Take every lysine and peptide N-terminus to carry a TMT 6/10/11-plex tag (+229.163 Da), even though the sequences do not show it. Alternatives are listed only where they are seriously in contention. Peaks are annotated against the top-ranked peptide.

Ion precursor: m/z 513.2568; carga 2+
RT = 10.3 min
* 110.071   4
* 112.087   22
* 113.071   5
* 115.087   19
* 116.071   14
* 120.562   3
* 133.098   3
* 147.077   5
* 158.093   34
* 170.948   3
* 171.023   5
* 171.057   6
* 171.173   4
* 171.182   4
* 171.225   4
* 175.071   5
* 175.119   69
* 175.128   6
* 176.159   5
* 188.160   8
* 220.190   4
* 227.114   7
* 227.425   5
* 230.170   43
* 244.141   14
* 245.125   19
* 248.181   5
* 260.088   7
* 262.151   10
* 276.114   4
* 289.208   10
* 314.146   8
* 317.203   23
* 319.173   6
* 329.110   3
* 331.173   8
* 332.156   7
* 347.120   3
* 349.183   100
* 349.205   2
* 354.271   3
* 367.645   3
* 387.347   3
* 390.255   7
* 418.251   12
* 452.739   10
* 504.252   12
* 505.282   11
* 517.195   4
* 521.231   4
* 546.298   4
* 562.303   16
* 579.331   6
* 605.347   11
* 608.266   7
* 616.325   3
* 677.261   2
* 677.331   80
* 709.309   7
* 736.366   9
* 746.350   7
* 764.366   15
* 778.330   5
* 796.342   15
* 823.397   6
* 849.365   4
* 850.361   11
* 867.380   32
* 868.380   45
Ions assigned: 175.12 y1, 262.15 y2, 349.18 y3, 521.23 y5, 608.27 y6, 709.31 y7, 317.20 b1, 418.25 b2, 505.28 b3, 562.30 b4, 677.33 b5, 764.37 b6, 158.09 y1-NH3, 244.14 y2-H2O, 245.13 y2-NH3, 331.17 y3-H2O, 332.16 y3-NH3, 746.35 b6-H2O, 289.21 a1, 390.26 a2, 736.37 a6, 504.25 p-H2O²⁺, 147.08 int. SS-CO, 175.07 int. SS, 260.09 int. SGD, 347.12 int. SGDS, 112.09 imm. R-NH3, 230.17 whole tag
Peptide candidates:
1) STSGDSSR [near certain, 99%]
Chemical formula: C36[13C]4H69N12[15N]O18 | Monoisotopic mass: 1024.4988 Da | Mass error: +0.2 ppm | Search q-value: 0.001 | Protein match: UV excision repair protein RAD23 homolog B (RAD23B, P54727) | Protein's organism: Homo sapiens | Neutral mass: 1024.499 Da | Stretches of unproven order: none

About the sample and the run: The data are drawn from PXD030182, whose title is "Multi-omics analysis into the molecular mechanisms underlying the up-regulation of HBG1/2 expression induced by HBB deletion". Source organism: Homo sapiens. Conditions of this sample: strain: HUDEP2; material: cells; mixed conditions: wild type and HBB knockout. The peptides come from proteins digested with trypsin. Instrument and fragmentation method: LTQ Orbitrap, HCD.